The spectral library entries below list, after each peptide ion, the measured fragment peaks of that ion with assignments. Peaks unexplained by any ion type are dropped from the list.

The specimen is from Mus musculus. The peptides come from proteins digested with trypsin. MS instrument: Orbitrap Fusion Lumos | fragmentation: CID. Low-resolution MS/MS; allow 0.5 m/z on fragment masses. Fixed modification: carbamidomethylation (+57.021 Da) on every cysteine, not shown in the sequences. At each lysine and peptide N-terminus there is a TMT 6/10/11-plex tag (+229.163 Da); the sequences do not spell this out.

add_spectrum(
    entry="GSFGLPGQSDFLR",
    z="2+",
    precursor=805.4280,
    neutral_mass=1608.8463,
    ions={435.3: (545, "y3"), 578.4: (357, "b4"), 663.5: (529, "a5"), 691.5: (999, "b5"), 765.5: (200, "y6"), 919.6: (630, "y8"), 1175.6: (362, "b10"), 1323.7: (220, "y12")}
)
Certainty: 98%

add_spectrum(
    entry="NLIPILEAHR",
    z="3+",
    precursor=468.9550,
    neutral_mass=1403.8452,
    ions={313.4: (115, "y5^2"), 383.3: (129, "y3"), 418.4: (999, "y7^2"), 447.4: (94, "b6^2"), 457.4: (500, "b2"), 458.4: (90, "b2 iso1"), 512.3: (267, "y4"), 570.4: (785, "b3"), 571.4: (135, "b3 iso1"), 625.4: (386, "y5"), 626.5: (116, "y5 iso1"), 780.6: (149, "b5"), 835.5: (300, "y7"), 836.5: (112, "y7 iso1")}
)
Certainty: 99%

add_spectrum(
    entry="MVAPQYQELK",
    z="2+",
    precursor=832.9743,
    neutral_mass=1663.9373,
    ions={333.2: (82, "a1"), 361.3: (249, "b1"), 376.4: (131, "y1"), 432.3: (88, "a2"), 460.4: (400, "b2"), 489.4: (137, "y2"), 531.4: (480, "b3"), 618.5: (85, "y3"), 746.5: (82, "y4"), 756.5: (75, "b5"), 824.3: (93, "precursor-H2O^2"), 909.6: (131, "y5"), 1134.7: (999, "y7"), 1135.7: (171, "y7 iso1"), 1176.7: (151, "b8"), 1205.7: (387, "y8"), 1206.7: (76, "y8 iso1"), 1289.7: (133, "b9"), 1304.8: (214, "y9")}
)
Certainty: 99%